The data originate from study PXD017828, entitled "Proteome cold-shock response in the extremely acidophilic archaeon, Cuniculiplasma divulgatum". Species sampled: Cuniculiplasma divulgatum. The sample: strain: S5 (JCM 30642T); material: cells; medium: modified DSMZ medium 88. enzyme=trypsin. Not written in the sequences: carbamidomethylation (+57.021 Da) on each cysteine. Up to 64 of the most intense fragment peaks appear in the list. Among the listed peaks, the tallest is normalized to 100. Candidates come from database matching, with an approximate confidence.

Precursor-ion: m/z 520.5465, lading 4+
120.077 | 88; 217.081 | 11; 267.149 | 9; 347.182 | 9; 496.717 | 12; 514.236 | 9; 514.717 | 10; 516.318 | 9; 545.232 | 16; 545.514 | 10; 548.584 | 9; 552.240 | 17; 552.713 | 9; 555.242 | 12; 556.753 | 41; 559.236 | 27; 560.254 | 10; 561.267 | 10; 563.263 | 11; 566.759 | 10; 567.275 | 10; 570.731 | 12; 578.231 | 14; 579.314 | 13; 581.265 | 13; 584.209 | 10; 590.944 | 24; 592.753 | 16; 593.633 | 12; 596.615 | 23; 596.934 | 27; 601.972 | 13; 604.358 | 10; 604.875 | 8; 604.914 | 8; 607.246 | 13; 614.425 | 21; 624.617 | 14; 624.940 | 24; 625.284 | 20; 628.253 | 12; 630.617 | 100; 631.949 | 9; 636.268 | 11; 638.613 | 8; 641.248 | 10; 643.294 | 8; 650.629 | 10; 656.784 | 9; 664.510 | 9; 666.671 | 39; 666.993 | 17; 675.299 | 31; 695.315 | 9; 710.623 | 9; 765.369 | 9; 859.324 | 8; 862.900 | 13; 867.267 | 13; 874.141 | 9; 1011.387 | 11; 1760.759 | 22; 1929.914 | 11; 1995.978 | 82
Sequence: LFFYTTVPWKPKPLVDK, probability 60%
Measured neutral mass: 2078.157 Da
Marked peaks:
* 604.358 = y10++